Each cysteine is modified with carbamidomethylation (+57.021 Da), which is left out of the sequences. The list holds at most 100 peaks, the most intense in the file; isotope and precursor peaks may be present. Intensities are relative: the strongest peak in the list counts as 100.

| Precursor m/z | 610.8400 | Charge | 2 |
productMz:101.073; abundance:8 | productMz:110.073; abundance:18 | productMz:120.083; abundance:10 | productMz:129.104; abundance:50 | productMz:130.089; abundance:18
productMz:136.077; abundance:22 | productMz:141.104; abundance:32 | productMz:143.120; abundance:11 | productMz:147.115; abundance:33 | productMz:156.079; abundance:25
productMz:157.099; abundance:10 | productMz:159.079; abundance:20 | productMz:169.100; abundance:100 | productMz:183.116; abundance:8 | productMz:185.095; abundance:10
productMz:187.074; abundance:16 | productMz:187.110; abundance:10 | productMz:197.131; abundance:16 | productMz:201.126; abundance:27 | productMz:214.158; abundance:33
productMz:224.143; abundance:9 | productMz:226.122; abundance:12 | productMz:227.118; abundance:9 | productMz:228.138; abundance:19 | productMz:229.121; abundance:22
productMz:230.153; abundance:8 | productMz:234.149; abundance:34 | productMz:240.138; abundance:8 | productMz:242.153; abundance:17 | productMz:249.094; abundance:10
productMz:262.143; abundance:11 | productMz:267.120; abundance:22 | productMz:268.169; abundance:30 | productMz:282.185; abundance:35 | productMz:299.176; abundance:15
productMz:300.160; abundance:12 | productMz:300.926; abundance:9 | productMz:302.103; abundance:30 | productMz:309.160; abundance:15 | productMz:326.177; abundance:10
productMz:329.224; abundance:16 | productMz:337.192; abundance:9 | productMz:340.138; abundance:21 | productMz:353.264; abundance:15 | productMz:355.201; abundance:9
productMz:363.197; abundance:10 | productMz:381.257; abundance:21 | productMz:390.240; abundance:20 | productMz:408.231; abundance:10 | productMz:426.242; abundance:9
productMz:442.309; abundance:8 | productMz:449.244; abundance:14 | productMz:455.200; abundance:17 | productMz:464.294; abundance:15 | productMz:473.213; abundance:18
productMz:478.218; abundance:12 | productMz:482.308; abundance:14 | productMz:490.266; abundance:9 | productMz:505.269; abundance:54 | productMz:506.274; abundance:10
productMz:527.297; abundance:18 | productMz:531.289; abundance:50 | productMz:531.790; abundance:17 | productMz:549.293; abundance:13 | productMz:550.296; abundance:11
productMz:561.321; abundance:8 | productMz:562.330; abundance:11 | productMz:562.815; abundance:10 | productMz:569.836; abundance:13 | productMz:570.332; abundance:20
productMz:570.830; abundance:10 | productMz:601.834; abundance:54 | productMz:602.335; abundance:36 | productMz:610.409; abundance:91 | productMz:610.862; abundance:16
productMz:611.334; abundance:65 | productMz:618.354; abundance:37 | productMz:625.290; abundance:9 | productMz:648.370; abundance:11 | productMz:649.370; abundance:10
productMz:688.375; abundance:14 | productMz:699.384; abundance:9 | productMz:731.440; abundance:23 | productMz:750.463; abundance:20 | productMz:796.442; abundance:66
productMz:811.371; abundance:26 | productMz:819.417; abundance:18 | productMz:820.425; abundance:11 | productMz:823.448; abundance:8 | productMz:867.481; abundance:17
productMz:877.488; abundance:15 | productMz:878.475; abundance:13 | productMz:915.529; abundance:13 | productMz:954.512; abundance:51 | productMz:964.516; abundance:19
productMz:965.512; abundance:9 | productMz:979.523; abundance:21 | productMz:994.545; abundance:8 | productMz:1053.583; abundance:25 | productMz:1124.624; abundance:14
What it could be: {"QLTM[Oxidation]IIN[Deamidated]GVSK": 0.99}
Calculated monoisotopic mass: 1219.6482 Da
Explained intensity: 26%
Bond coverage: 8 of 10
Observed mass: 1219.665 Da
Order not fixed by the main ion series: Q1-L2, G8-V9
Interpreted peaks:
a1 101.073
y1-H2O 129.104
y1-NH3 130.089
y1 147.115
a2 214.158
b2-H2O 224.143
y2 234.149
b2 242.153
b3-NH3 326.177
y4 390.240
b4-CH4SO 426.242
b4-NH3 473.213
y9 2+ 490.266
y5 505.269
y5 isotope 506.274
p-H2O 2+ 601.834
p-H2O 2+ isotope 602.335
y6 618.354
b6-NH3 699.384
y7 731.440
y8 878.475
y9-CH4SO 915.529
y9 979.523

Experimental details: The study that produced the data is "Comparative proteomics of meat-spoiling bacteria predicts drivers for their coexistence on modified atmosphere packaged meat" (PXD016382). Sample details: material: bacterial cells; medium: meat simulation medium; time: exponential growth phase. The protein sample was treated with trypsin for digestion. Precursors were fragmented using HCD; instrument: Q Exactive HF-X.